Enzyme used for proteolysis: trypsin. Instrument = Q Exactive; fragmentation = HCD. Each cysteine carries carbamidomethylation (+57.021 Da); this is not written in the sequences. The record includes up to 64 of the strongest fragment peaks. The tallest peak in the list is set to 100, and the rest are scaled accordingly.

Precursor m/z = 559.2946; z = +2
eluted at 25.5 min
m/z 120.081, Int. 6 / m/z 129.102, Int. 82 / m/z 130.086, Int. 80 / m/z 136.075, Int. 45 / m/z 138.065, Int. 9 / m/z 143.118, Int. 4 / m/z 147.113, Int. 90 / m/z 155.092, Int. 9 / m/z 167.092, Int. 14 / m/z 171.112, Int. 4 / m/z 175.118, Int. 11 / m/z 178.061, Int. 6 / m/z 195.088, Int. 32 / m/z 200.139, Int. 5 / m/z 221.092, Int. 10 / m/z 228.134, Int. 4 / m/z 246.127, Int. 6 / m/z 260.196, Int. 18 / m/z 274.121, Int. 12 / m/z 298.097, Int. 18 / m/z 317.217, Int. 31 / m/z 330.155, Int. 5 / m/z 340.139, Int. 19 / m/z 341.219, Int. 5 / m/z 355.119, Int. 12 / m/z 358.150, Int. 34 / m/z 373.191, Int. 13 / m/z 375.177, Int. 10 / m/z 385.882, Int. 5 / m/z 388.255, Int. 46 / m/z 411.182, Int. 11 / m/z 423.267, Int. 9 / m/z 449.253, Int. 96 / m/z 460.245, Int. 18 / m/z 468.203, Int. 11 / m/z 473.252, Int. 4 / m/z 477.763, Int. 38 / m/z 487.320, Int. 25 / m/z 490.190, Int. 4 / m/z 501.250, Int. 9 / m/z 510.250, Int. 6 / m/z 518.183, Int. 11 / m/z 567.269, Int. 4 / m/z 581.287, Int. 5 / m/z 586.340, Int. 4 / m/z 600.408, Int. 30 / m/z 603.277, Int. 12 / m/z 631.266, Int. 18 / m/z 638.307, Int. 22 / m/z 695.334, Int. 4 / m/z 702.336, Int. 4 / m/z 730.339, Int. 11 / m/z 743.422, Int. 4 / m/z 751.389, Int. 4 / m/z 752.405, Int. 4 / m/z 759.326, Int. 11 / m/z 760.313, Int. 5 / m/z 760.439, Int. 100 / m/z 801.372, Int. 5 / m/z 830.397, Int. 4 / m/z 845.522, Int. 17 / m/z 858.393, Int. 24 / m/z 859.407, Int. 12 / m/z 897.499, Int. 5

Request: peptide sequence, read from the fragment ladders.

In neutral form, the 2+ precursor at m/z 559.2946 has a mass of 1116.575 Da.

y-ion ladder, read starting at the C-terminus, from H2O plus a proton (19.018):
y1 147.113: +128.095 = K
y2 260.196: +113.083 = L/I
y3 317.217: +57.021 = G
y4 388.255: +71.038 = A
y5 487.320: +99.065 = V
y6 600.408: +113.088 = L/I
y7 760.439: +160.031 = C(+57.02)
y8 897.499: +137.060 = H
Going from the last y ion to the whole peptide (MH+): 220.08 = possibly G + Y (order not shown)

In the b series, reading runs from the N-terminus and begins at a proton (1.007):
b2 221.092: +220.085 = possibly G + Y (order not shown)
b3 358.150: +137.058 = H
b4 518.183: +160.033 = C(+57.02)
b5 631.266: +113.083 = L/I
b6 730.339: +99.073 = V
b7 801.372: +71.033 = A
b8 858.393: +57.021 = G
MH+ less water exceeds the last b ion by 241.18, corresponding to possibly K + L/I (order not shown)

Putting the steps together: <gap 220.085>HCLVAGLK. This is not a full sequence. L is written for L/I.

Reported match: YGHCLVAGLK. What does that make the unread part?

Gap 220.085 -> YG (220.085)
Its calculated mass is 1116.575 Da, and the precursor gives 1116.575.

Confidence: almost certain, 99%
Explained peaks: 760.44: y(7) | 449.25: y(8)^2 | 147.11: y(1) | 129.10: y(1)-H2O | 130.09: y(1)-NH3 | 388.26: y(4) | 136.08: imm Y | 477.76: y(9)^2 | 358.15: b(3) | 195.09: int GH | 317.22: y(3) | 600.41: y(6) | 487.32: y(5) | 858.39: b(8) | 340.14: b(3)-H2O | 631.27: b(5) | 298.10: int HC | 260.20: y(2) | 167.09: int GH-CO | 373.19: int CLV | 274.12: int CL | 355.12: int GHC | 411.18: int HCL | 518.18: b(4) | 730.34: b(6) | 468.20: int GHCL | 221.09: b(2) | 510.25: int HCLV | 246.13: int CL-CO | 897.50: y(8) | 330.16: a(3) | 801.37: b(7) | 341.22: int LVAG | 490.19: a(4) | 830.40: a(8) | 702.34: a(6) | 171.11: int VA | 143.12: int VA-CO | 228.13: int VAG